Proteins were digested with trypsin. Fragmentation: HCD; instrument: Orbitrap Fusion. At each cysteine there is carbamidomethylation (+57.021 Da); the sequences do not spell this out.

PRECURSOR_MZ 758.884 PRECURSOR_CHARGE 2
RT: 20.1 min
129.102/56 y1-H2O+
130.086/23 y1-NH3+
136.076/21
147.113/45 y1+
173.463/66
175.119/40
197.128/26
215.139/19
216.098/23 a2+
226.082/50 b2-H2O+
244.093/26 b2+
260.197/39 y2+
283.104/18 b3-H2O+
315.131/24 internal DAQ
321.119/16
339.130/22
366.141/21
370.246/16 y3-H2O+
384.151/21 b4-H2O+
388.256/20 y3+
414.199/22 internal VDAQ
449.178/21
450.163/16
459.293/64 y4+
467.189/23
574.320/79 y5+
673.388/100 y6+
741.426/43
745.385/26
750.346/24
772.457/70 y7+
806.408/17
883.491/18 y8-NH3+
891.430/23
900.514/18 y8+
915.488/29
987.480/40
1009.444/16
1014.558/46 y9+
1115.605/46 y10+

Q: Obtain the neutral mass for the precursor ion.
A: (m/z − 1.00728) × 2 = 1515.753 Da.

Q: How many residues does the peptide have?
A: Number of residues: 14.

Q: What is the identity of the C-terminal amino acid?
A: Lysine, written K.

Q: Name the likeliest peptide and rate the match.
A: ENGTTNQVVDAQIK
Estimated confidence: 0.99

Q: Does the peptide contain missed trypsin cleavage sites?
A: The peptide contains none.

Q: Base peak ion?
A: Ion: y6+. m/z: 673.388. Corresponds to the last 6 residues (VDAQIK), charge 1+.

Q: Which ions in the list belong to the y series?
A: y1, y2, y3, y4, y5, y6, y7, y8, y9 and y10.